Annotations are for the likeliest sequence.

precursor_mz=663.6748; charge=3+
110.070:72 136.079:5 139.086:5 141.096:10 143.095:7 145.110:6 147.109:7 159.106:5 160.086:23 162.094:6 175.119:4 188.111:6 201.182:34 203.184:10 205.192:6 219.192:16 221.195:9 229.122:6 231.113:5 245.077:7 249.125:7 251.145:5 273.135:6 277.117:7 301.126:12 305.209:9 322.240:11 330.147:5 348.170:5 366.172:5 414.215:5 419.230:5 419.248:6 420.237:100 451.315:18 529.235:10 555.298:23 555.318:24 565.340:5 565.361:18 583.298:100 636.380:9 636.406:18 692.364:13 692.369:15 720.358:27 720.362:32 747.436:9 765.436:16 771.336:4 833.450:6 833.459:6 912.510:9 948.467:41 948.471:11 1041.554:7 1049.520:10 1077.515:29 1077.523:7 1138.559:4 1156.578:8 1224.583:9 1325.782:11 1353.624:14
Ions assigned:
ion	m/z
y1+	451.315
y2+	565.361
y3+	636.406
y4+	765.436
y5+	912.510
y6+	1041.554
y7+	1156.578
b1+	420.237
b2+	583.298
b3+	720.362
b4+	833.450
b5+	948.471
b6+	1077.515
b7+	1224.583
b8+	1353.624
y4-H2O+	747.436
y7-H2O+	1138.559
a3+	692.369
a6+	1049.520
DE internal	245.077
EF-CO internal	249.125
EF internal	277.117
YHL internal	414.215
immonium H	110.070
Candidate sequences:
1. [+304.2054]-DYHLDEFEANK[+304.2054] (secure)
Mods: an iTRAQ 8-plex tag on the N-terminus and an iTRAQ 8-plex tag on K11; Error: -3.8 ppm; Matched intensity: 56%; Bonds covered: 10 of 10; Protein: Myoferlin (Myof, Q69ZN7); Protein's organism: Mus musculus; Order not shown by the fragments: none

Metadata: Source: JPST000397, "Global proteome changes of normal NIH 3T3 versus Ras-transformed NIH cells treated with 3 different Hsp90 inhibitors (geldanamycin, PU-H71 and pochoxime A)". Biological source: Mus musculus. Experimental condition: material: cultured fibroblast cells; time: 24 h treatment; medium: DMEM with 10% fetal bovine serum; mixed in run: normal NIH-3T3 and Ras-transformed NIH-3T3 cells treated with vehicle (DMSO), geldanamycin, PU-H71 or pochoxime A. Digest: trypsin. Acquired on TripleTOF 5600.